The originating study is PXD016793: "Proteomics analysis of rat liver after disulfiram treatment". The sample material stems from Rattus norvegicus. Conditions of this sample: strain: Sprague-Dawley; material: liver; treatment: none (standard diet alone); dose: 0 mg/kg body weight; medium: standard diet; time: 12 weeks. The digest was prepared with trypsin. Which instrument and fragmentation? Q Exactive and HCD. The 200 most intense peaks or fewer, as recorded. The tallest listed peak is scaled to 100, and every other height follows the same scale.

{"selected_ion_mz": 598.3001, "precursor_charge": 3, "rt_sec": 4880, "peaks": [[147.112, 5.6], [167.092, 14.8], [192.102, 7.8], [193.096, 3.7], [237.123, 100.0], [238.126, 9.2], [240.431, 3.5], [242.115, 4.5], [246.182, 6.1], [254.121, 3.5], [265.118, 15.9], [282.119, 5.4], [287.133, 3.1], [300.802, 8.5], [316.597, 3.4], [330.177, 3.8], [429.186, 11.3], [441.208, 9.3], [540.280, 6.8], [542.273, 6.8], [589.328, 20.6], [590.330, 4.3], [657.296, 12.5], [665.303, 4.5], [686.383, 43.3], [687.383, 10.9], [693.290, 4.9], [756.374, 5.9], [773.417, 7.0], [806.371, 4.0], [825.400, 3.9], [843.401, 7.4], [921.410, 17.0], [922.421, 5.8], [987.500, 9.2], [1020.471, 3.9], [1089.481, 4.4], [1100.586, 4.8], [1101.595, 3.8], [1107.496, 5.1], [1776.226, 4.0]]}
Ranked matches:
1) TYFSH[Carbamidomethyl]IDVSPGSAQVK	favoured, 70%
2) another sequence or form	outside chance, 30%
Ions assigned: 147.112 y1, 237.123 a2, 238.126 a2 M+1, 242.115 internal-SPG, 246.182 y2, 254.121 internal-SH[Carbamidomethyl]-28, 265.118 b2, 282.119 internal-SH[Carbamidomethyl], 287.133 internal-SAQ, 429.186 internal-FSH[Carbamidomethyl], 441.208 internal-PGSAQ, 540.280 internal-PGSAQV, 542.273 internal-FSH[Carbamidomethyl]I, 589.328 y6, 590.330 y6 M+1, 665.303 a5, 686.383 y7, 687.383 y7 M+1, 693.290 b5, 756.374 y8-17, 773.417 y8, 806.371 b6, 921.410 b7, 922.421 b7 M+1, 987.500 y10, 1020.471 b8, 1089.481 b9-18, 1100.586 y11, 1101.595 y11 M+1, 1107.496 b9